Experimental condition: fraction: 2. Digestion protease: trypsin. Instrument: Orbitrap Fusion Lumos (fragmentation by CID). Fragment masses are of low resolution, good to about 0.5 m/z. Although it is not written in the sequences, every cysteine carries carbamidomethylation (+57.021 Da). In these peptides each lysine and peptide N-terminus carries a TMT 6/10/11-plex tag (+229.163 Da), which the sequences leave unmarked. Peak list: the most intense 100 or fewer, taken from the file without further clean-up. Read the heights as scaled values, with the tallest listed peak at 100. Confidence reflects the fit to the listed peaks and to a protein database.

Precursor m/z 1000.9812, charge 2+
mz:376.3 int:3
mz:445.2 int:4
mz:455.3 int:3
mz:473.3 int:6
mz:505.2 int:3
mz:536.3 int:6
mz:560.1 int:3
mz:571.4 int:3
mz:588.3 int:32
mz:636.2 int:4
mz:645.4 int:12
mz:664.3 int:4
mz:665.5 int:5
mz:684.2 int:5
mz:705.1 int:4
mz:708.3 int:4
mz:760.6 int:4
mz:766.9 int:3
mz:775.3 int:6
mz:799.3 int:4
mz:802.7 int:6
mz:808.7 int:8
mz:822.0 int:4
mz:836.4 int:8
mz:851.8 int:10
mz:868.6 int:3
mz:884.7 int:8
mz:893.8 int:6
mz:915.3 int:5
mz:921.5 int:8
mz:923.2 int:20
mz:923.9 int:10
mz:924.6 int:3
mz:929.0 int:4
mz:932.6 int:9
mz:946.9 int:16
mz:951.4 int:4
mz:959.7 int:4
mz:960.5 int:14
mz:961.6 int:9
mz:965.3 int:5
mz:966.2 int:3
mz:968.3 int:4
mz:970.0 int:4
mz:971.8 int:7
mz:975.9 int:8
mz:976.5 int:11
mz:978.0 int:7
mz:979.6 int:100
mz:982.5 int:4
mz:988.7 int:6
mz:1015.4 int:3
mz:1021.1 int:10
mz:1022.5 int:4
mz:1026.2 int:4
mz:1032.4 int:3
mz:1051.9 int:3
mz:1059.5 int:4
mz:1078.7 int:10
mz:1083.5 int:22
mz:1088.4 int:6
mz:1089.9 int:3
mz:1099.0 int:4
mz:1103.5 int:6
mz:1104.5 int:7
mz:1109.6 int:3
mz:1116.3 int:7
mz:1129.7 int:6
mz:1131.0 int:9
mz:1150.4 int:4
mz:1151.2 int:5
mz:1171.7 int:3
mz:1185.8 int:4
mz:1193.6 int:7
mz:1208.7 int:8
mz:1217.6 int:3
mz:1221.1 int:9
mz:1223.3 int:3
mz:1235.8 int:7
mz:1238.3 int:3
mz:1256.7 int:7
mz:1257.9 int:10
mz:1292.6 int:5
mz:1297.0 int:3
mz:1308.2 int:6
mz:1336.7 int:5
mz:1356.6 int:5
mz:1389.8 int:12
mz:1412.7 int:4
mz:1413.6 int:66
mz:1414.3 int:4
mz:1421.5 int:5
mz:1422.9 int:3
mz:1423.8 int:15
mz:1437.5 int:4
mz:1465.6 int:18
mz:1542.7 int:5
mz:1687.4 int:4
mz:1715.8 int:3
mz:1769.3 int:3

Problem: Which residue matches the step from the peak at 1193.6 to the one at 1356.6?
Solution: Gap: 163.0 | Match: tyrosine (Y) | Residue mass: 163.1

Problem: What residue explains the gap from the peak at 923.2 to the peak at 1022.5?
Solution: The distance between the peaks is 99.3, which fits the residue mass of valine (V), 99.1.

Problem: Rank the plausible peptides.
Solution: GWDGYDVQWECK (0.99)

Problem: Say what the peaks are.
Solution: y1 = 376.3 | a2 = 445.2 | b2-18 = 455.3 | b2 = 473.3 | y2 = 536.3 | b3 = 588.3 | b4 = 645.4 | y3 = 665.5 | y4 = 851.8 | b6 = 923.2 | y5 = 979.6 | b7 = 1022.5 | y6 = 1078.7 | y7 = 1193.6 | b9 = 1336.7 | y8 = 1356.6 | y9 = 1413.6 | b10 = 1465.6